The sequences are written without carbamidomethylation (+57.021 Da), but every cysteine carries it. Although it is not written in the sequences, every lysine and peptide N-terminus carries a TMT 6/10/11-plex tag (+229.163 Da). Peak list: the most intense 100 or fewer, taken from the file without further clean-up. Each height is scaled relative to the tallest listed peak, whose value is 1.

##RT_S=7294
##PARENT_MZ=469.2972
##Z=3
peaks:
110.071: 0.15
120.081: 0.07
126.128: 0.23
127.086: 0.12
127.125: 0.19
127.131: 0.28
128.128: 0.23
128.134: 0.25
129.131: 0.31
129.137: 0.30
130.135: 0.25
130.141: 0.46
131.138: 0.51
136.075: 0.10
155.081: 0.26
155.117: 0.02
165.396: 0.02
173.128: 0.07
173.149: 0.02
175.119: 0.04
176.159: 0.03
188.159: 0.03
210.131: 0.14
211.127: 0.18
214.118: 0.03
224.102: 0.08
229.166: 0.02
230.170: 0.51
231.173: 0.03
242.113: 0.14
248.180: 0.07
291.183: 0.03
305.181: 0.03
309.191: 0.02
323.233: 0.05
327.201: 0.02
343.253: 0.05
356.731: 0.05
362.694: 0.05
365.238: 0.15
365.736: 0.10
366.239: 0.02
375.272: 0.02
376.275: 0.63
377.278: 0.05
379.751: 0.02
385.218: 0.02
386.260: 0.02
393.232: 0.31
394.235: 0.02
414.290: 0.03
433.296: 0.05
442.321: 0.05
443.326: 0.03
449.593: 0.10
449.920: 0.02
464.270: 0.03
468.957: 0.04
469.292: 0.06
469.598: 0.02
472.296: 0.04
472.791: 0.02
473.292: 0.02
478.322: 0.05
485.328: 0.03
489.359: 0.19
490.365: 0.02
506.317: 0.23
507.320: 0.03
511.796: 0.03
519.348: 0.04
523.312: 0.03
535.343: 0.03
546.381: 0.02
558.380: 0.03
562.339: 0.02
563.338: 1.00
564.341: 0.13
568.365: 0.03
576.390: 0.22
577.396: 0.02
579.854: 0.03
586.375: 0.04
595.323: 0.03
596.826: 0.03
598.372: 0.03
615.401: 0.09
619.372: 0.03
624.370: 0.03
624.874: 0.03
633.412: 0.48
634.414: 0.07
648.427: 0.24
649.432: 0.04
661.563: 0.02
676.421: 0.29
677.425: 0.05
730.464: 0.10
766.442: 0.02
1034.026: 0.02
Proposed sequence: YLGLPGSLK [near certain]
Mods: only the fixed ones | Formula: C61[13C]8H114N12[15N]2O16 | Monoisotopic mass: 1404.8746 Da | Precursor mass error: -3.5 ppm | Share of listed intensity explained: 79% | Bonds covered: 8 of 8 | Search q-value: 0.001 | Source protein: Mannosyl-oligosaccharide glucosidase (Mogs, Q80UM7) | Neutral mass: 1404.870 Da | Residues whose order the peaks leave open: none
Peak assignments:
ion	m/z
reporter ion	126.128
int. PG-CO	127.086
reporter ion	127.125
reporter ion	127.131
reporter ion	128.128
reporter ion	128.134
reporter ion	129.131
reporter ion	129.137
reporter ion	130.135
reporter ion	130.141
reporter ion	131.138
imm Y	136.075
int. PG	155.081
int. PGS-H2O	224.102
tag ion	230.170
tag ion M+1	231.173
int. PGS	242.113
y5-H2O 2+	356.731
a1	365.238
a1 M+1	366.239
y1	376.275
y1 M+1	377.278
b1	393.232
b1 M+1	394.235
a2	478.322
y2	489.359
y2 M+1	490.365
b2	506.317
b2 M+1	507.320
a3	535.343
y3-H2O	558.380
b3	563.338
b3 M+1	564.341
y3	576.390
y3 M+1	577.396
y4-H2O	615.401
y4	633.412
y4 M+1	634.414
a4	648.427
a4 M+1	649.432
b4	676.421
b4 M+1	677.425
y5	730.464

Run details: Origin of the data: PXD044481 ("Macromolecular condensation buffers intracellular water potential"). Derived from Mus musculus. Recorded for this sample: material: primary lung fibroblasts; tmt channels: control, hypoosmotic, hyperosmotic, low temperature, high temperature (duplicates) mixed in one run. The enzyme used for digestion was trypsin. Instrument: Q Exactive (fragmentation by HCD).